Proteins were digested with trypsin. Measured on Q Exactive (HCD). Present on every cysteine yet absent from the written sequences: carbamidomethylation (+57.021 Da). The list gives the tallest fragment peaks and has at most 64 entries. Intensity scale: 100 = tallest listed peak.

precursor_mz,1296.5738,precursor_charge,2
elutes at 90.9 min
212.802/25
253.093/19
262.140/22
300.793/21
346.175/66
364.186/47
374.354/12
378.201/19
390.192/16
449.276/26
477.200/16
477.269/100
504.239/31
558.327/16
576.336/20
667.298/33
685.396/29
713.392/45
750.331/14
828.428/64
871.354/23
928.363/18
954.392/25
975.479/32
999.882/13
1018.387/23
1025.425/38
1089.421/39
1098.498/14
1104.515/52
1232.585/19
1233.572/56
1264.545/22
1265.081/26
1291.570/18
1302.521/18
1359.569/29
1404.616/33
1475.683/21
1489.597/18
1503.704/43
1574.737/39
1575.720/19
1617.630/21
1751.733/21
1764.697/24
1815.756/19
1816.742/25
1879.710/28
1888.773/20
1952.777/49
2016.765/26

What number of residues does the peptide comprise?
Its length is 23 residues.

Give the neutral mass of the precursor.
2591.133 Da; that is (m/z − 1.00728) times 2.

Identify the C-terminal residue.
The residue is lysine (K).

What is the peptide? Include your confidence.
VTYLVHDFEEGGGVAM[Oxidation]GM[Oxidation]YNQDK
Match confidence: 99%

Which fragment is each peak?
int(HD) = 253.09, y(2) = 262.14, b(3)-H2O = 346.18, b(3) = 364.19, int(TYL) = 378.20, y(3) = 390.19, b(4) = 477.27, y(4) = 504.24, b(5)-H2O = 558.33, b(5) = 576.34, y(5) = 667.30, a(6) = 685.40, b(6) = 713.39, y(6)-CH4SO = 750.33, b(7) = 828.43, y(7) = 871.35, b(18)-H2O^2 = 954.39, b(8) = 975.48, y(18)-H2O^2 = 999.88, y(8) = 1018.39, y(9)-CH4SO = 1025.43, y(9) = 1089.42, b(9) = 1104.52, b(10) = 1233.57, y(12) = 1302.52, y(13) = 1359.57, b(13) = 1404.62, b(14) = 1503.70, b(15) = 1574.74, y(15) = 1617.63, y(16) = 1764.70, y(17) = 1879.71, y(18)-CH4SO = 1952.78, y(18) = 2016.77